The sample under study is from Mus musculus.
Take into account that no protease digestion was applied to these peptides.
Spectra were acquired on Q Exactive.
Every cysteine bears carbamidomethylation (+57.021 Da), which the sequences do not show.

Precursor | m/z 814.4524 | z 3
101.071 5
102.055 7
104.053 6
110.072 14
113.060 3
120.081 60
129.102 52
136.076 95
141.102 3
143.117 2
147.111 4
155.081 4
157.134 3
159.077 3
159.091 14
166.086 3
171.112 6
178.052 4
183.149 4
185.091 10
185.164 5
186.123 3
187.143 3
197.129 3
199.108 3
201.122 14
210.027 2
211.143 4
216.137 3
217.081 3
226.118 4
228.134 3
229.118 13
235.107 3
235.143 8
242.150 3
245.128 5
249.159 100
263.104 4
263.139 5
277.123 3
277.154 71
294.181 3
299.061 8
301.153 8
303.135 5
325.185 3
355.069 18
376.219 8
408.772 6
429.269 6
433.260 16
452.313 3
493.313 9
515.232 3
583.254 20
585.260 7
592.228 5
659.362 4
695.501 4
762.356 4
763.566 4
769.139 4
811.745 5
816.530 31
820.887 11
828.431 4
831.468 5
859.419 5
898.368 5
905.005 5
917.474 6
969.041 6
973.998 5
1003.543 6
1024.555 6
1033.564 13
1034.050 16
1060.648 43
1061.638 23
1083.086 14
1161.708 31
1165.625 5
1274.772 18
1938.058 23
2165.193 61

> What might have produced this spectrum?
LYVEEFDASLLTPFPLLKAFK 0.99

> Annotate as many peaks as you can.
102.055 [E immonium] | 120.081 [F immonium] | 129.102 [y1-H2O] | 136.076 [Y immonium] | 147.111 [y1] | 159.077 [int AS] | 171.112 [int TP-CO] | 183.149 [int PL-CO] | 199.108 [int TP] | 201.122 [int SL] | 211.143 [int PL] | 229.118 [int VE] | 235.107 [int FD-CO] | 235.143 [int YV-CO] | 245.128 [int PF] | 249.159 [a2] | 263.104 [int FD] | 263.139 [int YV] | 277.154 [b2] | 294.181 [y2] | 376.219 [b3] | 408.772 [y7^2] | 493.313 [y4] | 816.530 [y7] | 969.041 [y17^2] | 1024.555 [y18-H2O^2] | 1033.564 [y18^2] | 1060.648 [y9] | 1083.086 [y19^2] | 1161.708 [y10] | 1274.772 [y11] | 2165.193 [y19]

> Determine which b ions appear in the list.
b2 and b3.

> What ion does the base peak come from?
m/z 249.159 is assigned as a2, that is, the first 2 residues (LY), charge 1+, minus CO.